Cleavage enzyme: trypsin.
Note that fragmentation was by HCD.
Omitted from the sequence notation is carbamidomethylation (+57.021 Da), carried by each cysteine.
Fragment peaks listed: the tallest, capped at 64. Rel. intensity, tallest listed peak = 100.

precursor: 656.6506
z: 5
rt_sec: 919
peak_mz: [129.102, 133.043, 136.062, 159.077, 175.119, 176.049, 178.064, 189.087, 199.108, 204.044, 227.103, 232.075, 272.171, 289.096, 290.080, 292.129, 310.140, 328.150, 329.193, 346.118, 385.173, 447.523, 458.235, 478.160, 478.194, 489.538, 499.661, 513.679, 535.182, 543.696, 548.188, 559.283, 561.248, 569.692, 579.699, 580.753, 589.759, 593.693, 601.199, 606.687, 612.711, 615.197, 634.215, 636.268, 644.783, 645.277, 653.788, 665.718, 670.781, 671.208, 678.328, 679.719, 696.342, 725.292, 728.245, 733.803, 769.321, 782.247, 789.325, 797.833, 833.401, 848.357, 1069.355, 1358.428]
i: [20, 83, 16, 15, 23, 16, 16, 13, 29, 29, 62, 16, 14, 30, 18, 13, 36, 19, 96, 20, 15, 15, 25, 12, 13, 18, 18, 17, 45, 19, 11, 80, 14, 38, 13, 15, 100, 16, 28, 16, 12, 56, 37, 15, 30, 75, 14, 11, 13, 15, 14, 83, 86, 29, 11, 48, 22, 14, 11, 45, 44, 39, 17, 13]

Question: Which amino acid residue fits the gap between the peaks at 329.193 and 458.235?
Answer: Observed 129.042, residue mass 129.043, matched to glutamate (E).

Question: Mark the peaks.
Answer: [(175.12, "y1"), (272.17, "y2"), (329.19, "y3"), (458.24, "y4"), (559.28, "y5"), (696.34, "y6"), (833.40, "y7"), (561.25, "y9++"), (589.76, "y10++"), (653.79, "y11++"), (733.80, "y12++"), (489.54, "y12+++"), (769.32, "y13++"), (797.83, "y14++"), (848.36, "y15++"), (204.04, "b1"), (782.25, "b6"), (499.66, "b8++"), (1069.36, "b9"), (535.18, "b9++"), (615.20, "b10++"), (1358.43, "b11"), (679.72, "b11++"), (728.25, "b12++"), (678.33, "y6-H2O"), (580.75, "y10-H2O++"), (644.78, "y11-H2O++"), (645.28, "y11-NH3++"), (725.29, "y12-NH3++"), (789.33, "y14-NH3++"), (176.05, "a1"), (159.08, "int(TG)"), (199.11, "int(EP-CO)"), (227.10, "int(EP)"), (232.08, "int(AC)"), (289.10, "int(CQ)"), (290.08, "int(CE)"), (310.14, "int(PET-H2O)"), (328.15, "int(PET)"), (346.12, "int(CQG)"), (385.17, "int(PETG)"), (133.04, "imm C(cam)")]

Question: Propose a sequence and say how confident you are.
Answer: (+43.01)-CSCHGHSEACEPETGACQGCQHHTEGPR
Match probability: 99%

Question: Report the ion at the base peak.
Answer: Ion y10++ is the peak at m/z 589.759: the last 10 residues (GCQHHTEGPR), charge 2+.

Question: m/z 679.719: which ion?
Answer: The peak at m/z 679.719 is assigned to b11++, which represents the first 11 residues (CSCHGHSEACE), charge 2+.

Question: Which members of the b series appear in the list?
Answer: b1, b6, b8, b9, b10, b11 and b12.